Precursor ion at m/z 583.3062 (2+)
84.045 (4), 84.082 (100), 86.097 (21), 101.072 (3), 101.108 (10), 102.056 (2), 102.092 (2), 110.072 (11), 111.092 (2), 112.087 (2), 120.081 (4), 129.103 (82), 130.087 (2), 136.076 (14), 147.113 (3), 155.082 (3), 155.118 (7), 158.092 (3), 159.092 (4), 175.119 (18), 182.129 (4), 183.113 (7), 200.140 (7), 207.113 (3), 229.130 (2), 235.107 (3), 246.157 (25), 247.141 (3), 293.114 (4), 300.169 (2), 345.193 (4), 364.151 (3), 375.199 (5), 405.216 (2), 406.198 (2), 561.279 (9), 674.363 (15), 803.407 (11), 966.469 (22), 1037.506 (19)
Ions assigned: 175.119 = y1 +R | 246.157 = y2 +A | 375.199 = y3 +E | 561.279 = y4 +W | 674.363 = y5 +L | 803.407 = y6 +E | 966.469 = y7 +Y | 1037.506 = y8 +A | 200.140 = b2 +KA | 158.092 = y1-NH3 | 229.130 = y2-NH3 | 182.129 = b2-H2O | 183.113 = b2-NH3 | 345.193 = b3-H2O | 101.108 = a1 | 207.113 = internal-AY-CO | 235.107 = internal-AY | 293.114 = internal-YE | 300.169 = internal-LW | 364.151 = internal-AYE | 406.198 = internal-YEL | 84.045 = imm(E-H2O) | 84.082 = imm(K-NH3) | 86.097 = imm(L/I) | 102.056 = imm(E) | 112.087 = imm(R-NH3) | 136.076 = imm(Y) | 159.092 = imm(W)
Best hit: KAYELWEAR (99%)
Modified residues: none | Elemental formula: C54H80N14O15 | Share of listed intensity explained: 72% | Bond coverage: 8 of 8 | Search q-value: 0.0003 | Source protein: DUF2934 domain-containing protein (NITMOv2_3827, A0A0K2GGZ9) | Protein positions: 35-43 | Organism: Nitrospira moscoviensis | Order not fixed by the main ion series: none

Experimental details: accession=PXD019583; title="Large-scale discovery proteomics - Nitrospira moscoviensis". Organism(s): Nitrospira moscoviensis. Sample details: strain: M-1; genome: NZ_CP011801.1; material: cells; medium: NOB mineral salts medium with nitrite; setting: membrane bioreactor, steady state; extract: membrane protein fraction (DDM solubilised). The protein sample was treated with trypsin for digestion. The instrument was Q Exactive.